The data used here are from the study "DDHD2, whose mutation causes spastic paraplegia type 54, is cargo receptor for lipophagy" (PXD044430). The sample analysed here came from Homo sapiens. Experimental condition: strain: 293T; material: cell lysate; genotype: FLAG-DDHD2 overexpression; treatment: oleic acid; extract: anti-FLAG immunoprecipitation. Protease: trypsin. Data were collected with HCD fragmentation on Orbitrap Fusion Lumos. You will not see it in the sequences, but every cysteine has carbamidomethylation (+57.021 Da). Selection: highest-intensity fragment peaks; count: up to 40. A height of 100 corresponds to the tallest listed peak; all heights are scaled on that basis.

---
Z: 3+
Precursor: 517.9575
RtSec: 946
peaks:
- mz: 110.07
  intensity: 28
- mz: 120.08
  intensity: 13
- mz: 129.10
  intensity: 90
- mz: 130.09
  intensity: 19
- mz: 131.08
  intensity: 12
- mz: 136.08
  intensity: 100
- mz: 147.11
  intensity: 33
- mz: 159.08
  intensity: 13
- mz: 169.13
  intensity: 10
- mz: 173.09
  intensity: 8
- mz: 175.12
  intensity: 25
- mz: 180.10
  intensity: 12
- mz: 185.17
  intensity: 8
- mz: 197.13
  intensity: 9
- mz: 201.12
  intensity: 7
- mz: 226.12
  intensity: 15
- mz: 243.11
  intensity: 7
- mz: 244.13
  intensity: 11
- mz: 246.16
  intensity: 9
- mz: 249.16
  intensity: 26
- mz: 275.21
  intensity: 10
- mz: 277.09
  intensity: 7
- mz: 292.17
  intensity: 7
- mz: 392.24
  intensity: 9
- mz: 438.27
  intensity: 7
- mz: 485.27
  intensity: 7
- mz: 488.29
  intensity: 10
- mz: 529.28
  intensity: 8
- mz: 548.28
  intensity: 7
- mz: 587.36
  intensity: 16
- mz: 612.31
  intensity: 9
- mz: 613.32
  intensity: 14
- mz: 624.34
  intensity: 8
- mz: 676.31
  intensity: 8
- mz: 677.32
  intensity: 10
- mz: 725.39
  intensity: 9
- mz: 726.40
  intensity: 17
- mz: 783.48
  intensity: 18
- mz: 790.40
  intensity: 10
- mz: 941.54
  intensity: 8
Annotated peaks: 147.11: y1; 488.29: y4; 587.36: y5; 783.48: y7; 392.24: y7^2; 941.54: y9; 159.08: b2; 129.10: y1-18; 130.09: y1-17; 131.08: a2; 110.07: immonium H
Best hit: TGTITHGTPVVNQVK (probable)
Modified residues: none
Precursor error: +5.8 ppm
Cleavages seen: 6 of 14
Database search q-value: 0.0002
Protein match: Copper-transporting ATPase 1 (ATP7A, Q04656)
Species: Homo sapiens
Observed mass: 1550.851 Da
Residues whose order the peaks leave open: T1-G2, T3-H6, G7-T8, P9-V10, N12-V14